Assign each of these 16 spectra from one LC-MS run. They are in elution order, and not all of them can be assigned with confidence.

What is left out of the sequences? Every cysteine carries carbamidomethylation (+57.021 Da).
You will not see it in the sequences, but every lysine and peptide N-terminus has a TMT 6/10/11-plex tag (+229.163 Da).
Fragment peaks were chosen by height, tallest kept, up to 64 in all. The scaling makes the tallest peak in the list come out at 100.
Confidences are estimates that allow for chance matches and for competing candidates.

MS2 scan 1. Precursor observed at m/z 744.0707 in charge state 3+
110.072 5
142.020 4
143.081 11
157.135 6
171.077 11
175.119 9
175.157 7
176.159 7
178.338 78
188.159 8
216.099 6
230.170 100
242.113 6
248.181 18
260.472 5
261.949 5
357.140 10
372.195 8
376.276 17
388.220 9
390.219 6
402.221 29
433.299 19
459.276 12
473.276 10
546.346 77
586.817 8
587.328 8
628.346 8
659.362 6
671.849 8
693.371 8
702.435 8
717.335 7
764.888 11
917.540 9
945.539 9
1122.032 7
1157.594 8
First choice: GDKGEP[+15.9949]GGP[+15.9949]GADGVP[+15.9949]GK
Conf.: toss-up, 60%
Alternatives: none
Ion assignments:
  230.170 cleaved tag
  242.113 internal-P[+15.9949]GA
  357.140 internal-GEP[+15.9949]G
  376.276 y1
  402.221 b2
  433.299 y2
  473.276 b5^2
  546.346 y3
  586.817 b8^2
  659.362 internal-DKGE
  671.849 b10^2
  702.435 y5
  764.888 b12^2
  945.539 b5

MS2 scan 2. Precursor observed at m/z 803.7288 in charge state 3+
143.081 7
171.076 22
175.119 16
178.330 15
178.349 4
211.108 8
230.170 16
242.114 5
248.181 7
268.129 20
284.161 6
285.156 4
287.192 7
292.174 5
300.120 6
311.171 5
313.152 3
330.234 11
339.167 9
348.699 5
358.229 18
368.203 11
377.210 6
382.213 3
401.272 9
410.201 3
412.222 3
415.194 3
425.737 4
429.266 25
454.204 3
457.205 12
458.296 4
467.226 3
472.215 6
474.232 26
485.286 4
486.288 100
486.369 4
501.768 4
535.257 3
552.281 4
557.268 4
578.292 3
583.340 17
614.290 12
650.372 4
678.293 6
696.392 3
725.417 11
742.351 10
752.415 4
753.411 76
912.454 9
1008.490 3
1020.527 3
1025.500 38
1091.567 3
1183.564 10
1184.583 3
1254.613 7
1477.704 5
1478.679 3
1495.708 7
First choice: GAAGPP[+15.9949]GPP[+15.9949]GAAGTP[+15.9949]GLQGM[+15.9949]P[+15.9949]GER
Conf.: likely, 75%
Alternatives: none
Ion assignments:
  143.081 internal-AA
  171.076 internal-P[+15.9949]G
  175.119 y1
  211.108 internal-PP[+15.9949]
  230.170 cleaved tag
  242.114 internal-P[+15.9949]GA
  268.129 internal-GPP[+15.9949]
  284.161 internal-P[+15.9949]GL
  287.192 b1
  300.120 internal-P[+15.9949]GE
  313.152 internal-P[+15.9949]GAA
  330.234 a2
  339.167 internal-AGPP[+15.9949]
  358.229 b2
  401.272 a3
  410.201 internal-PP[+15.9949]GAA
  412.222 internal-P[+15.9949]GLQ
  429.266 b3
  457.205 y4-NH3
  458.296 a4
  467.226 internal-PP[+15.9949]GAAG
  474.232 y4
  486.288 b4
  557.268 y5-CH4SO
  583.340 b5
  614.290 y6-CH4SO
  678.293 y6
  696.392 b6
  725.417 a7
  742.351 y7-CH4SO
  753.411 b7
  912.454 y9-CH4SO
  1020.527 b10
  1025.500 y10-CH4SO
  1091.567 b11
  1183.564 y12-CH4SO
  1254.613 y13-CH4SO
  1495.708 y16-CH4SO

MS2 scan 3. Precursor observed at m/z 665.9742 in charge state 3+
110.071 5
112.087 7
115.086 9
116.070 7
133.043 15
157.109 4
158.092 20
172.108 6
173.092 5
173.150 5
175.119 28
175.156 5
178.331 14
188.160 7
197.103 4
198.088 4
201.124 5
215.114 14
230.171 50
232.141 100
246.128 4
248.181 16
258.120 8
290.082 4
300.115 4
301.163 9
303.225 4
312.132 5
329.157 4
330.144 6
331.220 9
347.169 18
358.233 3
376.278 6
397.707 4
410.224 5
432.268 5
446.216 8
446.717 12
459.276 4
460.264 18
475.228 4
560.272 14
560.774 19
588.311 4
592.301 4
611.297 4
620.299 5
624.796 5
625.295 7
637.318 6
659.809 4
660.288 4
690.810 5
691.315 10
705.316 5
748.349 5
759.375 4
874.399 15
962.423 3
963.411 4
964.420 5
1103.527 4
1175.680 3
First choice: TECRDIDECLQN[+0.9840]GR
Conf.: near certain, 99%
Alternatives: none
Ion assignments:
  112.087 Imm-R-NH3
  133.043 Imm-C(cam)
  157.109 y1-H2O
  158.092 y1-NH3
  175.119 y1
  215.114 y2-NH3
  230.171 cleaved tag
  232.141 y2
  290.082 internal-EC
  303.225 a1
  329.157 y3-H2O
  330.144 y3-NH3
  331.220 b1
  347.169 y3
  432.268 a2
  446.216 b5^2
  460.264 b2
  475.228 y4
  560.272 b7^2
  560.774 b7^2 M+1
  588.311 y5
  592.301 a3
  620.299 b3
  624.796 b8^2
  625.295 b8^2 M+1
  748.349 y6
  759.375 b4-NH3
  874.399 b5-NH3

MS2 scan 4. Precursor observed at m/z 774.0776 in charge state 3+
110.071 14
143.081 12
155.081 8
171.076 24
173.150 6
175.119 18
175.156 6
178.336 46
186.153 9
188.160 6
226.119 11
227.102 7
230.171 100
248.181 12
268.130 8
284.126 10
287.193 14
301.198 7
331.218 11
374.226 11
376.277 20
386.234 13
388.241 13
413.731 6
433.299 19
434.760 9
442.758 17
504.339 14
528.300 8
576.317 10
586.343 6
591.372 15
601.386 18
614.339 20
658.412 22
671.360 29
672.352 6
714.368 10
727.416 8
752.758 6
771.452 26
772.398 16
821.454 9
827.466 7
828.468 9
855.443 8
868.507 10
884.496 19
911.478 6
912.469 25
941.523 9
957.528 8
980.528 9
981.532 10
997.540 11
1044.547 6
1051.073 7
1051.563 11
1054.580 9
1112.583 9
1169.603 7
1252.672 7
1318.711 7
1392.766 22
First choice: TGP[+15.9949]P[+15.9949]GPSGISGPP[+15.9949]GP[+15.9949]P[+15.9949]GPAGK
Conf.: likely, 75%
Alternatives: none
Ion assignments:
  226.119 internal-GPA
  230.171 cleaved tag
  268.130 internal-P[+15.9949]GP
  284.126 internal-GP[+15.9949]P[+15.9949]
  301.198 y4^2
  331.218 b1
  376.277 y1
  386.234 y6^2
  388.241 b2
  433.299 y2
  442.758 y7^2
  504.339 y3
  576.317 y10^2
  586.343 a4
  601.386 y4
  614.339 b4
  658.412 y5
  671.360 b5
  771.452 y6
  855.443 b7
  884.496 y7
  912.469 b8
  941.523 y8
  1054.580 y9
  1112.583 b10
  1169.603 b11

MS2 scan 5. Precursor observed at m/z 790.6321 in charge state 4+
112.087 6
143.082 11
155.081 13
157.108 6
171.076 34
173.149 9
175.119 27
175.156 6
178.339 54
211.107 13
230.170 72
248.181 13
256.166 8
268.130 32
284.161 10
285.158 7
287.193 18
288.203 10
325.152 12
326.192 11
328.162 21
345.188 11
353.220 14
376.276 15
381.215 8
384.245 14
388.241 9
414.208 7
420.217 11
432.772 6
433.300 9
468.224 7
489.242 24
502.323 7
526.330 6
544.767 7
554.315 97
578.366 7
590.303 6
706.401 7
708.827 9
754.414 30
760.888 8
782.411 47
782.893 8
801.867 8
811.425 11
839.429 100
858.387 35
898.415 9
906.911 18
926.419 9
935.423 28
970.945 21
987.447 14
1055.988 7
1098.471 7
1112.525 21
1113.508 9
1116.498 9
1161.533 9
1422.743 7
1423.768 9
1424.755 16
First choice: GPP[+15.9949]GPMGPP[+15.9949]GLAGPP[+15.9949]GESGREGAP[+15.9949]GAEGSP[+15.9949]GR
Conf.: likely, 70%
Alternatives: none
Ion assignments:
  112.087 Imm-R-NH3
  143.082 internal-P[+15.9949]G-CO
  155.081 internal-GP
  157.108 y1-H2O
  171.076 internal-P[+15.9949]G
  175.119 y1
  211.107 internal-PP[+15.9949]
  230.170 cleaved tag
  268.130 internal-PP[+15.9949]G
  284.161 internal-P[+15.9949]GL
  287.193 b1
  325.152 internal-GPP[+15.9949]G
  328.162 y3-NH3
  345.188 y3
  381.215 internal-PP[+15.9949]GL
  384.245 b2
  414.208 y4-H2O
  489.242 y5
  554.315 b4
  708.827 y15^2
  754.414 a6
  782.411 b6
  801.867 y17^2
  839.429 b7
  858.387 y18^2
  906.911 y19^2
  926.419 y20-H2O^2
  935.423 y20^2
  970.945 y21^2
  987.447 y11
  1055.988 y23^2
  1098.471 y12-H2O
  1112.525 y24^2
  1116.498 y12

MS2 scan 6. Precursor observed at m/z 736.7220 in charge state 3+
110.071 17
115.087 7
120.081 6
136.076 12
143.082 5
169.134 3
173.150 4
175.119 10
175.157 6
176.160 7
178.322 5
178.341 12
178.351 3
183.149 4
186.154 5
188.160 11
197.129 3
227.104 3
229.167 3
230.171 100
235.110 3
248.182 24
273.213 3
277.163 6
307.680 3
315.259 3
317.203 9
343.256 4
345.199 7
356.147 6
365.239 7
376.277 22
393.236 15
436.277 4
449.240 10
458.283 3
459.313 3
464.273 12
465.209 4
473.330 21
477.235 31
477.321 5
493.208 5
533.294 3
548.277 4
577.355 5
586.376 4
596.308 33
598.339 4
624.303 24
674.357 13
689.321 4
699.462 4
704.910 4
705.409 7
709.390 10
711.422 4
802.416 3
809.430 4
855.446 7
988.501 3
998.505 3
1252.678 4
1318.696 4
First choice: unassigned

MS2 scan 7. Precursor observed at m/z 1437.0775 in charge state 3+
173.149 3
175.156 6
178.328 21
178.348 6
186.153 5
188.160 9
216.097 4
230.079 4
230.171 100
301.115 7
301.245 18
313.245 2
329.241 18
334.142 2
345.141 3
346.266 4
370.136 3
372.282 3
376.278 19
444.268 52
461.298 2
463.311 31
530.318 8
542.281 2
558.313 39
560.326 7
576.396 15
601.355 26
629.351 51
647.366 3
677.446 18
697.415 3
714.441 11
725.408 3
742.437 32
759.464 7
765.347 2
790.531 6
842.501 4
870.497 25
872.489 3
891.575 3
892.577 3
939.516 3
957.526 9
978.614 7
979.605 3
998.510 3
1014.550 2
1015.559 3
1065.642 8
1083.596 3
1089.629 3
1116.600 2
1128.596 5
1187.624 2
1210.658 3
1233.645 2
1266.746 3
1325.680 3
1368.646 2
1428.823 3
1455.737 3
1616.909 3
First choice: VDNALQSGNSQESVTEQDSKDSTYSLSSTLTLSK at M+2
Conf.: near certain, 98%
Alternatives: none
Ion assignments:
  216.097 internal-QS
  230.079 internal-DN
  230.171 cleaved tag
  301.115 internal-DNA
  301.245 a1
  329.241 b1
  345.141 internal-SQE
  376.278 y1
  444.268 b2
  463.311 y2
  530.318 a3
  558.313 b3
  560.326 internal-DSK
  576.396 y3
  601.355 a4
  629.351 b4
  647.366 internal-SKDS
  677.446 y4
  714.441 a5
  725.408 b5-NH3
  742.437 b5
  790.531 y5
  842.501 a6
  870.497 b6
  891.575 y6
  892.577 y6 M+1
  939.516 b7-H2O
  957.526 b7
  978.614 y7
  1014.550 b8
  1015.559 b8 M+1
  1065.642 y8
  1128.596 b9
  1325.680 b11-H2O
  1428.823 y11
  1616.909 y13

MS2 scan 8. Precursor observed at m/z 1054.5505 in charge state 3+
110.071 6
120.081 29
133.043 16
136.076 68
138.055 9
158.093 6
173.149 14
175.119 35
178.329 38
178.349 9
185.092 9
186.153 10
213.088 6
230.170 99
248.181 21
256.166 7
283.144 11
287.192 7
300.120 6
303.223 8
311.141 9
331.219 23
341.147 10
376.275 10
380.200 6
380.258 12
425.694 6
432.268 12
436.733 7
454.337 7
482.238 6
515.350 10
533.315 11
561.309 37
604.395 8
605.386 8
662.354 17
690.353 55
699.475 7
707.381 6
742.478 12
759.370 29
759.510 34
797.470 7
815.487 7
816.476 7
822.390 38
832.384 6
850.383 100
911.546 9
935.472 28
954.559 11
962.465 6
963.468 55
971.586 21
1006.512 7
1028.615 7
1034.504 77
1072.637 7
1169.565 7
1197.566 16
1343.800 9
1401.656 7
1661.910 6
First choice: TTEECLAYFGVSETTGLTPDQVKR at M+1
Conf.: near certain, 99%
Alternatives: none
Ion assignments:
  120.081 Imm-F
  133.043 Imm-C(cam)
  136.076 Imm-Y
  158.093 y1-NH3
  175.119 y1
  185.092 internal-PD-CO
  213.088 internal-PD
  230.170 cleaved tag
  283.144 internal-YF-CO
  303.223 a1
  311.141 internal-YF
  331.219 b1
  341.147 internal-PDQ
  380.258 y4^2
  432.268 b2
  515.350 y2-NH3
  533.315 a3
  561.309 b3
  662.354 a4
  690.353 b4
  742.478 y4-NH3
  759.510 y4
  797.470 internal-PDQVK
  822.390 a5
  832.384 b5-H2O
  850.383 b5
  935.472 a6
  954.559 y6-NH3
  963.468 b6
  971.586 y6
  1006.512 a7
  1034.504 b7
  1072.637 y7
  1197.566 b8
  1343.800 y10
  1401.656 b10

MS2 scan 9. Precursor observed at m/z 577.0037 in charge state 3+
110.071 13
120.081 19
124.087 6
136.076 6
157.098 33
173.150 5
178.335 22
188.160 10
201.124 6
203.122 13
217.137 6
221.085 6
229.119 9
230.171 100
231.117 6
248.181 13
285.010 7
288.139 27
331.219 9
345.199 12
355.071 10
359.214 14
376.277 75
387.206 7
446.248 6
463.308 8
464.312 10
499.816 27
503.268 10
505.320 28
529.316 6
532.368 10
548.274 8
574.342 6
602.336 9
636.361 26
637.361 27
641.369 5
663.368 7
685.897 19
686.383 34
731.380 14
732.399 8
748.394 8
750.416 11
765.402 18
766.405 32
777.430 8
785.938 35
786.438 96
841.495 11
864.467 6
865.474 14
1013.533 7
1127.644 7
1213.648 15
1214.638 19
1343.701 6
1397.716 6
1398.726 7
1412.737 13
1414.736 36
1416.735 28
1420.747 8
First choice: no confident match

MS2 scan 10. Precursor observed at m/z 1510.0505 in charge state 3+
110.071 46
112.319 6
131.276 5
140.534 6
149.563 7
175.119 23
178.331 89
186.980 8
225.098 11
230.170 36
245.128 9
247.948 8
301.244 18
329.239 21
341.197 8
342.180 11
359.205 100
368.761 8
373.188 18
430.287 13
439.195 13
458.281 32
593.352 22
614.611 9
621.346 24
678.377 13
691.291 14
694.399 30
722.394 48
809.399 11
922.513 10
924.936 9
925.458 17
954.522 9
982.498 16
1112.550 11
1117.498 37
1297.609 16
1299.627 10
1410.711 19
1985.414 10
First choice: VEYTPYEEGLHSVDVTYDGSPVPSSPFQVPVTEGCDPSR at M+2
Conf.: very likely, 90%
Alternatives: none
Ion assignments:
  110.071 Imm-H
  175.119 y1
  225.098 internal-HS
  230.170 cleaved tag
  245.128 y2-NH3
  301.244 a1
  329.239 b1
  341.197 y3-H2O
  342.180 y3-NH3
  359.205 y3
  373.188 internal-PFQ
  430.287 a2
  439.195 internal-HSVD
  458.281 b2
  593.352 a3
  621.346 b3
  691.291 y6
  694.399 a4
  722.394 b4
  924.936 b14^2
  982.498 b6
  1117.498 y10
  1297.609 b9
  1410.711 b10

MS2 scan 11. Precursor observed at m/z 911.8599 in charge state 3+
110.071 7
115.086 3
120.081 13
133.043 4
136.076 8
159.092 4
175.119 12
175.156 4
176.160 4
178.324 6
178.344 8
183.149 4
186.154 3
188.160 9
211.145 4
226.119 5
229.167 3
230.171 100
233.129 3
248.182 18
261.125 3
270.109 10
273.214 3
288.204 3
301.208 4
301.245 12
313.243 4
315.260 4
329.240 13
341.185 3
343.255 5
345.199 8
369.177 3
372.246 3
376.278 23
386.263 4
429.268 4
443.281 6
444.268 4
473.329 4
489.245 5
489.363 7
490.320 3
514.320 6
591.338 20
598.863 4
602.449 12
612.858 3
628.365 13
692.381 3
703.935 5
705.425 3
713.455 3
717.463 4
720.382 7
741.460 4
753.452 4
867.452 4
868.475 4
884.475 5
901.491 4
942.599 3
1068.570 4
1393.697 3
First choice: VFDEFKPLVEEPQN[+0.9840]LIK
Conf.: near certain, 98%
Alternatives: none
Ion assignments:
  120.081 Imm-F
  230.171 cleaved tag
  301.245 a1
  329.240 b1
  376.278 y1
  489.363 y2
  591.338 b3
  602.449 y3
  612.858 b6^2
  720.382 b4
  867.452 b5
  942.599 y6

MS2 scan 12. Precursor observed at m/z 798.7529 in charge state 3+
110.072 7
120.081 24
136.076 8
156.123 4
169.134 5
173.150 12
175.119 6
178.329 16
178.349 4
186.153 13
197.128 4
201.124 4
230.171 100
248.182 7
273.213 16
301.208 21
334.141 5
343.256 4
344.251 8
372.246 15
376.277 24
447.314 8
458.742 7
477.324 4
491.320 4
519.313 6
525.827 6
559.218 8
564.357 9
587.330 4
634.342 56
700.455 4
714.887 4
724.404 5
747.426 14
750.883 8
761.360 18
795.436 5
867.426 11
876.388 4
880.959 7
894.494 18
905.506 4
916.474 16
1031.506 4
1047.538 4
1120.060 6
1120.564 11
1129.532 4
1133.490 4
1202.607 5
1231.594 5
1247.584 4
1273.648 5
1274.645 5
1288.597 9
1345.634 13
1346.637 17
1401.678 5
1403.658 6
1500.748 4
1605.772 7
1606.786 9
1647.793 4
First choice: unassigned

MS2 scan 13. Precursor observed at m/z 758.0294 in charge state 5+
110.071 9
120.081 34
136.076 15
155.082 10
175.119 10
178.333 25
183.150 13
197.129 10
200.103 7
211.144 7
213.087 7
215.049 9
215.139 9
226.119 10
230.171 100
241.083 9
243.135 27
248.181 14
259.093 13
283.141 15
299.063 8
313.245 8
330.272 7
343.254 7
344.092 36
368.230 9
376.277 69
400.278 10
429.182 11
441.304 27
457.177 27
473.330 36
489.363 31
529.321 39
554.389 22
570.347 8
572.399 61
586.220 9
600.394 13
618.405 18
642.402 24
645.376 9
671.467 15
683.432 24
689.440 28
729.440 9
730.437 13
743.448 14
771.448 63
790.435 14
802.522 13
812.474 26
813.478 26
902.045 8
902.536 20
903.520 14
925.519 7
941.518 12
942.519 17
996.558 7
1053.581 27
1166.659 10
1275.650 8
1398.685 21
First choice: GLELEPGAGLFVAQAGGADPDKFQGVIAELK at M+1
Conf.: very likely, 85%
Alternatives: none
Ion assignments:
  120.081 Imm-F
  226.119 internal-PGA
  230.171 cleaved tag
  283.141 internal-PGAG
  376.277 y1
  400.278 b2
  489.363 y2
  529.321 b3
  570.347 internal-PDK
  600.394 y3-H2O
  618.405 y3
  642.402 b4
  689.440 y4
  743.448 a5
  771.448 b5
  802.522 y5
  902.045 y12^2
  925.519 b7
  996.558 b8
  1053.581 b9
  1166.659 b10

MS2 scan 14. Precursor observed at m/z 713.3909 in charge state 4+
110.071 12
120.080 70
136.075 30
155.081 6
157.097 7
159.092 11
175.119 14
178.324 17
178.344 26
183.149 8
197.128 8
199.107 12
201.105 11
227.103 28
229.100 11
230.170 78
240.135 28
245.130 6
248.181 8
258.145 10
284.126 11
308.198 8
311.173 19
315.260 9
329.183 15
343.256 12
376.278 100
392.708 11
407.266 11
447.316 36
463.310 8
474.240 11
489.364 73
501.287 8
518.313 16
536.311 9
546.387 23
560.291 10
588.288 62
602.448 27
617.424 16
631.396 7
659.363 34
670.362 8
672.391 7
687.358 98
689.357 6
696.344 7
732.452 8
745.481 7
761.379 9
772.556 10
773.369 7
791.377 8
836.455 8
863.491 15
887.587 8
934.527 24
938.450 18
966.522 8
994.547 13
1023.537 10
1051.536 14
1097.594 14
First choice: DENVPPIVEFGPEYFDGLIIK at M+1
Conf.: very likely, 90%
Alternatives: none
Ion assignments:
  120.080 Imm-F
  136.075 Imm-Y
  155.081 internal-GP
  197.128 internal-VP
  199.107 internal-PE-CO
  227.103 internal-PE
  230.170 cleaved tag
  284.126 internal-GPE
  308.198 internal-PPI
  311.173 internal-NVP
  376.278 y1
  407.266 internal-VPPI
  474.240 b2
  489.364 y2
  536.311 internal-PPIVE
  560.291 a3
  588.288 b3
  602.448 y3
  659.363 a4
  687.358 b4
  772.556 y5
  887.587 y6
  994.547 b7

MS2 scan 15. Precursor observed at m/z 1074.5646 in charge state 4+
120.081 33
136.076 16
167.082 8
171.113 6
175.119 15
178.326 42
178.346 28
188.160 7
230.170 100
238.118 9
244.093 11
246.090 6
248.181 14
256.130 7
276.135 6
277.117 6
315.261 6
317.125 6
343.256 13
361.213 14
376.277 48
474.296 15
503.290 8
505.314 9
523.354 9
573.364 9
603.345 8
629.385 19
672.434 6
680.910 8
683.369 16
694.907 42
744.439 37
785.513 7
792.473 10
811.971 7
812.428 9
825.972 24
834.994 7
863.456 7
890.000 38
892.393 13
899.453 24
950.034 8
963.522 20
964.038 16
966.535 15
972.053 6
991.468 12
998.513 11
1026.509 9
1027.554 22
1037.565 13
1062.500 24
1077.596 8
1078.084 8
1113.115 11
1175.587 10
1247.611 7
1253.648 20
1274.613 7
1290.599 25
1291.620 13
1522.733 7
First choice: ISNLKENMVYQFQVAAMNMAGLGAPSAVSECFK at M+2
Conf.: very likely, 85%
Alternatives: none
Ion assignments:
  120.081 Imm-F
  136.076 Imm-Y
  171.113 internal-VA
  230.170 cleaved tag
  238.118 internal-APS-H2O
  244.093 internal-EN
  246.090 internal-NM
  256.130 internal-APS
  276.135 internal-QF
  315.261 a1
  343.256 b1
  376.277 y1
  523.354 y2
  629.385 b7^2
  683.369 y3
  694.907 b8^2
  744.439 b9^2
  812.428 y4
  825.972 b10^2
  890.000 b11^2
  899.453 y5
  963.522 b12^2
  991.468 y17-NH3^2
  998.513 y6
  1026.509 y18-H2O^2
  1027.554 b13^2
  1062.500 y19-NH3^2
  1175.587 y21-H2O^2
  1253.648 y9

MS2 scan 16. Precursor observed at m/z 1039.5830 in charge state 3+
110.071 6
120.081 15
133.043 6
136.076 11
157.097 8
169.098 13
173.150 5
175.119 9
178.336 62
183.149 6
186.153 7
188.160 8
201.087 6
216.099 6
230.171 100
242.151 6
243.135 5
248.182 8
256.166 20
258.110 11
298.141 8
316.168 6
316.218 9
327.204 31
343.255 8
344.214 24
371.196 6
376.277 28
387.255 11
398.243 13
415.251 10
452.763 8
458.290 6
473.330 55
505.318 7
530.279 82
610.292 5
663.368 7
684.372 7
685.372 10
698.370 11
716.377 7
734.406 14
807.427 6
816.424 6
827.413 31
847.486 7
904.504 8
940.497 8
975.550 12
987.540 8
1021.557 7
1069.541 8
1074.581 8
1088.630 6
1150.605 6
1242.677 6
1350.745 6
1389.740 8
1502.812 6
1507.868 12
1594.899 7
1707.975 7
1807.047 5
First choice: NADPAELEQIVLSPAFILAAESLPK and a sodium ion in place of a proton (+21.982 Da), position not fixed by the fragments
Conf.: very likely, 90%
Alternatives: none
Ion assignments:
  120.081 Imm-F
  230.171 cleaved tag
  256.166 internal-LAA
  298.141 internal-PAE
  316.168 internal-PAF
  316.218 a1
  344.214 b1
  371.196 internal-LEQ
  376.277 y1
  387.255 a2
  415.251 b2
  473.330 y2
  530.279 b3
  698.370 b5
  827.413 b6
  940.497 b7
  1069.541 b8
  1507.868 y12
  1594.899 y13
  1807.047 y15

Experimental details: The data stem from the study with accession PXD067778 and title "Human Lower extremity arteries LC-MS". The sample was prepared from Homo sapiens. Protease used: trypsin. The instrument in this experiment was TripleTOF 5600; ions were fragmented by HCD.